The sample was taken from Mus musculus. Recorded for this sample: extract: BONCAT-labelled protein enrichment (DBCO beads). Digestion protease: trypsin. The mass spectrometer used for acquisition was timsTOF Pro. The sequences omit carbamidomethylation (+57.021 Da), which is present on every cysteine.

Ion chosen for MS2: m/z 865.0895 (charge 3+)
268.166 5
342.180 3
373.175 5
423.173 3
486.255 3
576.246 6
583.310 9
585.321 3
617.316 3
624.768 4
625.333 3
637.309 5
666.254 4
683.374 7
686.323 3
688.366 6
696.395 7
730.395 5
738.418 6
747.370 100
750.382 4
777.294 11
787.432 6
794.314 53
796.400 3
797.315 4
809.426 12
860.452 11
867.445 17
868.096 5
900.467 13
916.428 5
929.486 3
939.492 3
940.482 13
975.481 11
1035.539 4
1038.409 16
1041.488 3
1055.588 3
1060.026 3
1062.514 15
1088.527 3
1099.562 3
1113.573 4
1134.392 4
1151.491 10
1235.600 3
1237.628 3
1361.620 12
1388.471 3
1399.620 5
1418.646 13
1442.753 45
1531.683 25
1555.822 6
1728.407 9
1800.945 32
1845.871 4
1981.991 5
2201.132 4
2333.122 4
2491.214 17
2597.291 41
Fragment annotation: y7 (747.370), y8 +I (860.452), y9 +D (975.481), y10 +S (1062.514), y14 (1442.753), y17++ +PM[Oxidation]L (900.467), b3 +VYC (423.173), b5 +EN (666.254), b6 +Q (794.314), b8 +PM[Oxidation] (1038.409), b9 +L (1151.491), b11 +PI (1361.620), b12 +G (1418.646), y7-CH4SO (683.374), b6-NH3 (777.294), int(PIG) (268.166), int(PIGLSD) (583.310), int(PM[Oxidation]LPIG) (625.333)
Peptide call: VYCENQPM[Oxidation]LPIGLSDIPGEAM[Oxidation]VK
Estimated confidence: very high
Mods: oxidation on M8 and oxidation on M21
Molecular formula: C112H181N27O37S3
Calculated mass: 2592.2274 Da
Precursor mass error: +7.4 ppm
Intensity explained: 51%
Stretches of unproven order: V1-C3, E4-N5, P7-M8, P10-I11, P17-K23